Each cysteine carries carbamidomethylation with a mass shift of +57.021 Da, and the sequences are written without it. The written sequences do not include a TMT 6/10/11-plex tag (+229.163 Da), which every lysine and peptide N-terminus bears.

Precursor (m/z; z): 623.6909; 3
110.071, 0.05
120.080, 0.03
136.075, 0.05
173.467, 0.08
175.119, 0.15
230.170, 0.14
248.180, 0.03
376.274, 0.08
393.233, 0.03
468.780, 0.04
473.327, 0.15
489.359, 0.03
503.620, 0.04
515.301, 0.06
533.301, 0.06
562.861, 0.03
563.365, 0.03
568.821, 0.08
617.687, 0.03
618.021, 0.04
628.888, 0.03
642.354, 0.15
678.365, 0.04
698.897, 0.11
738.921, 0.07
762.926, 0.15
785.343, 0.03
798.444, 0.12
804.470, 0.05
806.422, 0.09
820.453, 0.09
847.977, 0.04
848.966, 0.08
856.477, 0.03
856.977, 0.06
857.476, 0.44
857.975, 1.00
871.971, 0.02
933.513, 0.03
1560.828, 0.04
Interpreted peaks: y1 +R = 175.119; y7 = 804.470; y8 +E = 933.513; y11²⁺ +GKE = 738.921; b1 +Y = 393.233; b4²⁺ +GKE = 468.780; b5²⁺ +E = 533.301; b6²⁺ +A = 568.821; b7²⁺ +F = 642.354; b8²⁺ +L = 698.897; b9²⁺ +Q = 762.926; b10²⁺ +A = 798.444; b11²⁺ +V = 847.977; precursor-H2O³⁺ = 617.687; precursor-NH3³⁺ = 618.021; Imm-F = 120.080; Imm-Y = 136.075; tag ion = 230.170
Candidates:
- YGKEEAFLQAVR (high, 99%)
Calculated mass: 1868.0562 Da
Matched intensity: 35%
Backbone bonds with an ion: 9 of 11
Protein: Dienelactone hydrolase domain-containing protein (CTHT_0022020, G0S3Z9)
Position in protein: 265-276
Organism: Chaetomium thermophilum
Observed mass: 1868.051 Da
Residues the ladder does not order: G2-E4

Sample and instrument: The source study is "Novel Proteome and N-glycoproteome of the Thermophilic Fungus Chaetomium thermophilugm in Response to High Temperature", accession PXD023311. Material from Thermochaetoides thermophila was analysed. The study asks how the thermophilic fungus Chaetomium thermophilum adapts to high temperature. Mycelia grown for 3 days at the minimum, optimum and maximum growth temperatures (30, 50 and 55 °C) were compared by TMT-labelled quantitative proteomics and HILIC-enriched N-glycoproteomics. Conditions of this sample: strain: CGMCC 3.17990; material: mycelium; medium: CCM medium; time: 3 days growth; temperature: 30, 50 and 55 °C mixed in one TMT set; fraction: 11. The digestion used trypsin. Tandem mass spectra were obtained on Q Exactive Plus by means of HCD fragmentation.